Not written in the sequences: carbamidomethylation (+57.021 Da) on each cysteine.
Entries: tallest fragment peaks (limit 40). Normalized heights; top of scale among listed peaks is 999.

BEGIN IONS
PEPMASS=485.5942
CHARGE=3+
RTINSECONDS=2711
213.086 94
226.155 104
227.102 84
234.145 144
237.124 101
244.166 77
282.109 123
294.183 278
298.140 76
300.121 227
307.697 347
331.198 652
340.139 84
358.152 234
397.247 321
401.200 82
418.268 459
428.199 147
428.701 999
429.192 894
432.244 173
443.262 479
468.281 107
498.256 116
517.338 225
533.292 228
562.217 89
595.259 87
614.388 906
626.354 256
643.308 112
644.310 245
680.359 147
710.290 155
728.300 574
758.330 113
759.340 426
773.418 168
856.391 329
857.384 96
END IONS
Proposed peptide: HGYAPSDLPVK[Lactyl]AK
Est. probability: 85%
Alternatives: HGYAPSDLPVKAK[Lactyl] 5%
Elemental formula: C66H103N17O20
Monoisotopic mass: 1453.7565 Da
Precursor error: +2.9 ppm
Matched intensity: 46%
Backbone bonds with an ion: 6 of 12
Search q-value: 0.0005
Observed mass: 1453.761 Da
Order not shown by the fragments: H1-Y3, P5-D7, K11-K13
Peaks accounted for, assuming the first:
614.388: y5
429.192: b4
728.300: b7
418.268: y3
307.697: y5++
397.247: int PVK[Lactyl]
358.152: b3
300.121: int PSD
517.338: y4
710.290: b7-H2O
282.109: int PSD-H2O
468.281: int PVK[Lactyl]A
595.259: b6-H2O
340.139: b3-H2O
298.140: b6-H2O++

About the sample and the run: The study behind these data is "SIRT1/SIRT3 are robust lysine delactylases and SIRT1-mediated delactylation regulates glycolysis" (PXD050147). Sample source (organism): Homo sapiens. Sample details: strain: HepG2; material: cells; health: hepatoblastoma; genotype: SIRT1 knockout; extract: lysine lactylation peptide enrichment (pan anti-Kla). Proteolysis: trypsin. Run on Q Exactive HF, fragmented with HCD.